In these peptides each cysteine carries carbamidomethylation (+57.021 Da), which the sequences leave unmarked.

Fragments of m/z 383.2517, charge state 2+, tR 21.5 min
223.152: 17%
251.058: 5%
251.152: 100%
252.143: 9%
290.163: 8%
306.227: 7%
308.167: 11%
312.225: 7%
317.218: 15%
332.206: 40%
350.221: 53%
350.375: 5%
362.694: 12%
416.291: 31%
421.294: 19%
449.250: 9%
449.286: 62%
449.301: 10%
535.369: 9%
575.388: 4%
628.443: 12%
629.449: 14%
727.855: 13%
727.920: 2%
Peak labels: a2 223.15 | b2 251.15 | y3 317.22 | b3-H2O 332.21 | b3 350.22 | y4 416.29 | a4 421.29 | b4 449.29 | y6 628.44
ID: HLVVIGK
Est. probability: 0.98
PTMs: none; Formula: C36H64N10O8; Monoisotopic mass: 764.4909 Da; Precursor error: -2.6 ppm; Matched intensity: 74%; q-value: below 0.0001; Protein: Phosphoglucosamine mutase (glmM, B8GXK7); Position in protein: 45-51; Taxon: Caulobacter vibrioides; Precursor neutral mass: 764.489 Da

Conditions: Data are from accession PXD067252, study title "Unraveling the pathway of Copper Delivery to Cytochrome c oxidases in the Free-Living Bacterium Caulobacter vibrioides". Derived from Caulobacter vibrioides NA1000. Experimental condition: strain: NA1000; material: whole cells. The digesting enzyme was trypsin. Measurements were performed with timsTOF Pro as the instrument.